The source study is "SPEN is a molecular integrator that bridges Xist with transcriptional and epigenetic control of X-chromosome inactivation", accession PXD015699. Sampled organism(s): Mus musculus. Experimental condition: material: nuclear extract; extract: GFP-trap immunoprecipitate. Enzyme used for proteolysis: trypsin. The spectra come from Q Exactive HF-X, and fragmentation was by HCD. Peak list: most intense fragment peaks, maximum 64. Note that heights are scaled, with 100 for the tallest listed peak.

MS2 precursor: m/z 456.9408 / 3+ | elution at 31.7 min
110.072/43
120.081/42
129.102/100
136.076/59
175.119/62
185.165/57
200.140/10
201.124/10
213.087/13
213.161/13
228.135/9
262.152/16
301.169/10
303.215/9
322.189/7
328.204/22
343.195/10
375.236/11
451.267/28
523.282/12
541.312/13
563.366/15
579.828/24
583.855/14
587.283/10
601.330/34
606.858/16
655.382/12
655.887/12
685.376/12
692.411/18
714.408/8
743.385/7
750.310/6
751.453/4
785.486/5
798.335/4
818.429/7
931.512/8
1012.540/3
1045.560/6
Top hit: RAITGRIPESLR [99%]
PTMs: none; Molecular formula: C58H105N21O17; Theoretical neutral mass: 1367.7997 Da; Error: +0.6 ppm; Bonds covered: 6 of 11; Species: Mus musculus; Observed mass: 1367.801 Da; Stretches of unproven order: A2-R6, P8-E9
Peaks accounted for: 175.119 (y1) | 301.169 (y5^2+) | 328.204 (b6^2+) | 343.195 (int(AITG)) | 375.236 (y3) | 451.267 (p-NH3^3+) | 541.312 (b10^2+) | 601.330 (y5) | 606.858 (y11^2+) | 751.453 (b7-NH3)